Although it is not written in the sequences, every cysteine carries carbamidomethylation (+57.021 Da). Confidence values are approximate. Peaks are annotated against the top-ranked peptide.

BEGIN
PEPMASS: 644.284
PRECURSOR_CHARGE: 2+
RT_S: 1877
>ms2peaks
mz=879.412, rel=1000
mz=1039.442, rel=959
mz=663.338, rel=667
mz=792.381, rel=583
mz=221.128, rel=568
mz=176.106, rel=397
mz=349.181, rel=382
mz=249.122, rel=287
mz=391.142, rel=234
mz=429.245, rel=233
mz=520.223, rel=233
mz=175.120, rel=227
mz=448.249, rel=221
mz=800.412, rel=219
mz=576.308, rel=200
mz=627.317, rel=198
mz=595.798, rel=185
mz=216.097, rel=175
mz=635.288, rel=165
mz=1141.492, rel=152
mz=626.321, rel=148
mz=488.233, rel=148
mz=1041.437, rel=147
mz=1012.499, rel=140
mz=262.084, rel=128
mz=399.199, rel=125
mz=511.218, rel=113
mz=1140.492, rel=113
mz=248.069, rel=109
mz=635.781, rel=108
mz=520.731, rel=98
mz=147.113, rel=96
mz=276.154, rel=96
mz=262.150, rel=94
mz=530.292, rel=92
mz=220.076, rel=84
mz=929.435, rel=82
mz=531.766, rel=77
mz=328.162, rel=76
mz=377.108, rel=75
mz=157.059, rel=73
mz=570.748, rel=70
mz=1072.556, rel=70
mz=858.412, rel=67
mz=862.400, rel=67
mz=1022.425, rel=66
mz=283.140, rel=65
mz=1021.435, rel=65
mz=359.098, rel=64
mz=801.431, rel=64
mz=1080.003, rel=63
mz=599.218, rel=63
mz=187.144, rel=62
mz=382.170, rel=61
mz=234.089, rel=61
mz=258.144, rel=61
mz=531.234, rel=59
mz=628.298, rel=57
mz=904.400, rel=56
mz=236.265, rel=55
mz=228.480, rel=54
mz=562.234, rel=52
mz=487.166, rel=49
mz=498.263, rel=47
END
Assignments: y1 = 175.120; y2 = 262.150; y3 = 349.181; y4 = 448.249; y5 = 576.308; y6 = 663.338; y7 = 792.381; y8 = 879.412; y9 = 1039.442; y9(2+) = 520.223; y10 = 1140.492; y10(2+) = 570.748; b2 = 249.122; y9-18 = 1021.435; y9-17 = 1022.425; y9-18(2+) = 511.218; y10-17(2+) = 562.234; b3-18 = 391.142; a2 = 221.128; int. SQ = 216.097; int. CS-28 = 220.076; int. TC-28 = 234.089; int. CS = 248.069; int. TC = 262.084; int. CSE-18 = 359.098; int. CSE = 377.108; y10+i = 1141.492
Peptide candidates:
1. FTCSESQVSSR (confidence 99%)
Molecular formula: C51H82N16O21S | Matched intensity: 64% | Bonds covered: 10 of 10 | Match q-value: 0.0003 | Observed mass: 1286.553 Da | Stretches of unproven order: none

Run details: The sample was prepared from Cricetulus griseus. Sample conditions: strain: CHO-K1 (monoclonal antibody producing); material: cells; medium: SFM-II; treatment: temperature shift to 31 °C. The peptides come from proteins digested with trypsin. MS/MS on Orbitrap Eclipse, fragmentation by HCD.